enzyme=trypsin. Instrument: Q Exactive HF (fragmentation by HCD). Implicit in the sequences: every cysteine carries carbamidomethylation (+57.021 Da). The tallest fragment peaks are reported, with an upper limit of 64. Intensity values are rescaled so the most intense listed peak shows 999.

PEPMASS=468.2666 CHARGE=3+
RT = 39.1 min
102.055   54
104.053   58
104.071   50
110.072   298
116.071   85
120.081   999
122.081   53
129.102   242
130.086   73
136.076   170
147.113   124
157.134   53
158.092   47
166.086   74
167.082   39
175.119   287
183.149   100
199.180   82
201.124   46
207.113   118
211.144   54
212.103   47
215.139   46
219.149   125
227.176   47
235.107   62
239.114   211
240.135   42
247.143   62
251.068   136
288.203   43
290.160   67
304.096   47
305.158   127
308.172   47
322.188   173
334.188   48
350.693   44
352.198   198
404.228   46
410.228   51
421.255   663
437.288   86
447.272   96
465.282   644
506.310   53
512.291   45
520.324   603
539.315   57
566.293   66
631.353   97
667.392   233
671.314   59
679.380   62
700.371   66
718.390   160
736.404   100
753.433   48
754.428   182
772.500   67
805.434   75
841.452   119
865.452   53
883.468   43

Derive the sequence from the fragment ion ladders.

At charge 3+, a precursor m/z of 468.2666 gives a neutral mass of 1401.778 Da.

Reading the y ions from the C-terminus, with water plus a proton (19.018) as the start:
y1 175.119: +156.101 = R
y2 322.188: +147.069 = F
y3 421.255: +99.067 = V
y4 520.324: +99.069 = V
y5 667.392: +147.068 = F
y6 754.428: +87.036 = S
y7 841.452: +87.024 = S
Mass difference, last y ion to MH+: 561.33 = an unassigned stretch

The b-ion series, read from the N-terminus, with a start of 1.007 (one proton):
b2 239.114: +238.107 = tentatively H + T, order unknown
b3 352.198: +113.084 = L/I
b4 465.282: +113.084 = L/I
b? 736.404: +271.122 = tentatively D + R, order unknown
b? 883.468: +147.064 = F

Across the two ladders, b 465.282 to the complement of y 841.452: 97.06 = P

Putting the steps together: <gap 238.107>LLPSSFVVFR. This is not a full sequence. I and L are not distinguished.

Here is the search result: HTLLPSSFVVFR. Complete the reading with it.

The gap of 238.107 is HT, calculated 238.107.
Peptide mass: 1401.777 Da (calculated).

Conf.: very high
Fragment assignments:
- imm(F), 120.081
- y3, 421.255
- b4, 465.282
- y4, 520.324
- imm(H), 110.072
- y1, 175.119
- y5, 667.392
- b2, 239.114
- b3, 352.198
- y6, 754.428
- y2, 322.188
- b7-H2O, 718.390
- y2-NH3, 305.158
- internal FV-CO, 219.149
- y7, 841.452
- internal SF-CO, 207.113
- internal LP-CO, 183.149
- b7, 736.404
- b6-H2O, 631.353
- b4-H2O, 447.272
- a4, 437.288
- internal LL-CO, 199.180
- internal FV, 247.143
- internal SF, 235.107
- internal LP, 211.144
- b8-H2O, 865.452
- b3-H2O, 334.188
- internal LL, 227.176
- y1-NH3, 158.092
- internal TL, 215.139
- y3-NH3, 404.228
- b8, 883.468